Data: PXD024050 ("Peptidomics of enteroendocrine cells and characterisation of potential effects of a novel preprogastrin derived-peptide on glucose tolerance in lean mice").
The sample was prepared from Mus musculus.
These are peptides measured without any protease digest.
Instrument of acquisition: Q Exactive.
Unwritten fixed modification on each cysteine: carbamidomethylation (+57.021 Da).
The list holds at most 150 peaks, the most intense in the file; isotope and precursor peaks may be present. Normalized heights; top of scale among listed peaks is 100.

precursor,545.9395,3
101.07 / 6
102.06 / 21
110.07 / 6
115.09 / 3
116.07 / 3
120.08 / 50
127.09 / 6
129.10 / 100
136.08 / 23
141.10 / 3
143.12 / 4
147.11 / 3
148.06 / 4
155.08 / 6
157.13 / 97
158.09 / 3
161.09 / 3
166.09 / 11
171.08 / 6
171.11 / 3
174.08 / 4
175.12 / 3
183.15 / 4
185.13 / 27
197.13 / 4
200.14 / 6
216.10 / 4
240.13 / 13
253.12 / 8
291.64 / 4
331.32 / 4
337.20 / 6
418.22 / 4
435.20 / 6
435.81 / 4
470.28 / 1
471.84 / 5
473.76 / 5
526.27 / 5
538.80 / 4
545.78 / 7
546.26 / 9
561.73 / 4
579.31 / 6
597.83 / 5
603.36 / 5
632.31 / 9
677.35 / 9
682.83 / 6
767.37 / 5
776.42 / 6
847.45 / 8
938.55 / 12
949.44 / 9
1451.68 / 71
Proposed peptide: ALSTGEKGFGYKGSSF, probability 90%
Modified residues: none
Chemical formula: C74H110N18O24
Error: +1.6 ppm
Protein: Peptidyl-prolyl cis-trans isomerase A (Ppia, P17742)
Residues: 38-53
Protein's organism: Mus musculus
Precursor neutral mass: 1634.797 Da
Peak assignments: 166.09 y1, 253.12 y2, 949.44 y9, 632.31 y12²⁺, 682.83 y13²⁺, 1451.68 y14, 185.13 b2, 157.13 a2, 102.06 imm. E, 120.08 imm. F, 136.08 imm. Y